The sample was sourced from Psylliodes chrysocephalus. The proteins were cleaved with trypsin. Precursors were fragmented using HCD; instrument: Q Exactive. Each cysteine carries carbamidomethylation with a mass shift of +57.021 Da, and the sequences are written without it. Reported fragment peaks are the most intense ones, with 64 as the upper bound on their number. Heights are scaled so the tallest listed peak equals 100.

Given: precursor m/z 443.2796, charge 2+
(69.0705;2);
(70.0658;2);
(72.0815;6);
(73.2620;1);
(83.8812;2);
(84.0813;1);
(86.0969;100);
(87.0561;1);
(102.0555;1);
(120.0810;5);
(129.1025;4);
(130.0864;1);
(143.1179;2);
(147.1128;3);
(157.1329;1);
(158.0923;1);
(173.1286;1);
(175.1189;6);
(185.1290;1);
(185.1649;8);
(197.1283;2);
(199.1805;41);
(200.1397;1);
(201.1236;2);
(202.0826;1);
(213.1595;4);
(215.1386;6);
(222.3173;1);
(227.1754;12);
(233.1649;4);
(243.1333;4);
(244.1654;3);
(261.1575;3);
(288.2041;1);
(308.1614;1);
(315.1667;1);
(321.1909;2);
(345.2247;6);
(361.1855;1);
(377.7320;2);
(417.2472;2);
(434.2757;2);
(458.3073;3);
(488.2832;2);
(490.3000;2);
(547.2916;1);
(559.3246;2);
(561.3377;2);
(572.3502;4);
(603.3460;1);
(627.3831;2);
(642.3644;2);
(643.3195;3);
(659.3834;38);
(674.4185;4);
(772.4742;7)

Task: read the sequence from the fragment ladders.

Precursor m/z = 443.2796, charge = 2+, neutral mass = 884.545 Da.

y series | from C-terminus | start H2O + H+ (19.018):
y1 175.1189: +156.1011 = R
y2 288.2041: +113.0852 = L/I
y3 345.2247: +57.0206 = G
y4 458.3073: +113.0826 = L/I
y5 572.3502: +114.0429 = N
y6 659.3834: +87.0332 = S
y7 772.4742: +113.0908 = L/I
Delta (MH+ - last y): 113.08 = L/I

Sequence matched: ILSNLGLR (theoretical mass 884.544 Da). The ladders do not distinguish L from I.

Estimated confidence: 99%
Annotated peaks:
mz,ion
86.0969,L/I immonium
87.0561,N immonium
158.0923,y1-NH3
173.1286,internal-LS-CO
175.1189,y1
199.1805,a2
201.1236,internal-LS
202.0826,internal-SN
227.1754,b2
288.2041,y2
315.1667,internal-LSN
321.1909,y6-H2O++
345.2247,y3
377.7320,y7-H2O++
434.2757,p-H2O++
458.3073,y4
572.3502,y5
659.3834,y6
772.4742,y7